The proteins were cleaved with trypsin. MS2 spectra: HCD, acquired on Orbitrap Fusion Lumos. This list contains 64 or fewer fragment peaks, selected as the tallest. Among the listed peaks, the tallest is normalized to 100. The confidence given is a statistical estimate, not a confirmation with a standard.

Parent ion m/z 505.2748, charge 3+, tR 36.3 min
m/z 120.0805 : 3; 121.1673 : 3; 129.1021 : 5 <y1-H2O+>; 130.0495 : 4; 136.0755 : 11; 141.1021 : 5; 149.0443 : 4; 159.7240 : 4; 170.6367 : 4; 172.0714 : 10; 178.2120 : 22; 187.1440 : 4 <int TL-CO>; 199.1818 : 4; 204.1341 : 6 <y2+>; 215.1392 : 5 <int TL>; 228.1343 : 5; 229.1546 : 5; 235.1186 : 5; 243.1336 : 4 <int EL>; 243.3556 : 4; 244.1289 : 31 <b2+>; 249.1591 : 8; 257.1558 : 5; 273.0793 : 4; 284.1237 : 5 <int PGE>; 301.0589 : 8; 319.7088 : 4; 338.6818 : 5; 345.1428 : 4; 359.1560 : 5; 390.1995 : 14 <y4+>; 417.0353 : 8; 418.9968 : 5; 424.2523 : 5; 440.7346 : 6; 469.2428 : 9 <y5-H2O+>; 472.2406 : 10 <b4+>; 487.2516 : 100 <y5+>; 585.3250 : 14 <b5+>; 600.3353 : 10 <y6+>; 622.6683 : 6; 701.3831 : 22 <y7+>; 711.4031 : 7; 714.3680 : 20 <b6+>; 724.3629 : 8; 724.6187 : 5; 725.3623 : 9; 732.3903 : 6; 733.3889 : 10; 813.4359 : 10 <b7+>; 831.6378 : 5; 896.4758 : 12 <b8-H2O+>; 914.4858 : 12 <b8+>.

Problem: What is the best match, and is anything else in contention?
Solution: DKVELEVTLPGEGK, probability 99%

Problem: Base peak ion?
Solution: Ion: y5+. m/z: 487.2516. Corresponds to the last 5 residues (PGEGK), charge 1+.

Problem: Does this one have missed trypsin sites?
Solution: The sequence shows 1: after K2.

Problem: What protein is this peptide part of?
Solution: Protein argonaute-2 (AGO2, Q9UKV8, Homo sapiens), residues 111 to 124 (shared; other genes: 2).

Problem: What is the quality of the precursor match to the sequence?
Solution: The expected m/z is 505.2751, making the error -0.6 ppm.